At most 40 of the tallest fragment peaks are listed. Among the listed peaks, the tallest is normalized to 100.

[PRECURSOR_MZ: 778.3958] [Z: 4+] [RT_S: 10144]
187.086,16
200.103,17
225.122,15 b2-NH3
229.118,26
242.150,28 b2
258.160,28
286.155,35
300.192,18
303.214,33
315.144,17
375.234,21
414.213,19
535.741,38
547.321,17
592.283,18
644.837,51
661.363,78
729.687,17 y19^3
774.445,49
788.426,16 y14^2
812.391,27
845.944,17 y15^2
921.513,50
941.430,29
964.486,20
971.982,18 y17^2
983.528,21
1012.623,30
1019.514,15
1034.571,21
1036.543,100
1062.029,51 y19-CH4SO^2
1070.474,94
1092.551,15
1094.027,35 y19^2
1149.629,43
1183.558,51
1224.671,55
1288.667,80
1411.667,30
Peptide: LQQAGVVEVPM[+15.9949]HDDLSFDVDAIIEAARR, 60%
Likely co-fragmented peptide: IQRDPSDEELLDFLNATSLR (3+, m/z 778.06): y3 375.234, y5 547.321, y6 661.363, y7 774.445, b7 812.391, y8 921.513, b8 941.430, y9 1036.543, b9 1070.474, y10 1149.629, b10 1183.558, b12 1411.667

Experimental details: The analysed material came from Chlorobaculum tepidum TLS. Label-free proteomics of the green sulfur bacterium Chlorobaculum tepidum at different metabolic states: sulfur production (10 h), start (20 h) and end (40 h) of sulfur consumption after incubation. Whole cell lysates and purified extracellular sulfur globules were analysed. Sample details: material: whole cell lysate; time: 40 hours post incubation. Digestion was done with trypsin. The method of fragmentation was HCD.